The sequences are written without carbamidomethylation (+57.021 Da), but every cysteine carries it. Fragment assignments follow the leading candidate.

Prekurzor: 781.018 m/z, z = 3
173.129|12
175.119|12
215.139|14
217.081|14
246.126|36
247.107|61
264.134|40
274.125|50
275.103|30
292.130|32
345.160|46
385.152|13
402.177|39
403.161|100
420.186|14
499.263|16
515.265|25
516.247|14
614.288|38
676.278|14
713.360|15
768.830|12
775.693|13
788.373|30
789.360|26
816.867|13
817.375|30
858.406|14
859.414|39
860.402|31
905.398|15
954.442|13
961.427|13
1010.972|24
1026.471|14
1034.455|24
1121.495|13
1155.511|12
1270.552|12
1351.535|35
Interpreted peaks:
mz,ion
499.263,y4
614.288,y5 +D
713.360,y6 +V
860.402,y7 +M(ox)
1034.455,y9 +SS
1121.495,y10 +S
1351.535,y12 +DD
676.278,y12++
961.427,y17++
292.130,b2 +QY
420.186,b3 +Q
275.103,b2-NH3
402.177,b3-H2O
403.161,b3-NH3
515.265,b4-H2O
516.247,b4-NH3
788.373,b6-H2O
789.360,b6-NH3
859.414,b7-H2O
264.134,a2
345.160,internal CLA
Best candidate: QYQICLAIDDSSSM(ox)VDNHTK
Probability: 90%
Other candidates: -
Molecular formula: C96H153N27O37S2
Share of listed intensity explained: 62%
Protein: Midasin (MDN1, Q9NU22)
Protein positions: 5382-5401
Neutral mass: 2340.032 Da
Order not fixed by the main ion series: Q1-Y2, I4-I8, N17-K20

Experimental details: Biological source: Homo sapiens. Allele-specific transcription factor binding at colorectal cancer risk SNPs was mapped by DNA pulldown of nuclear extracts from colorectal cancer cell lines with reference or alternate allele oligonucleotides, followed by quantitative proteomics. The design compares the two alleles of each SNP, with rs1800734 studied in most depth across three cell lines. Recorded for this sample: strain: LoVo. For digestion, trypsin was used. Fragmentation was done with HCD.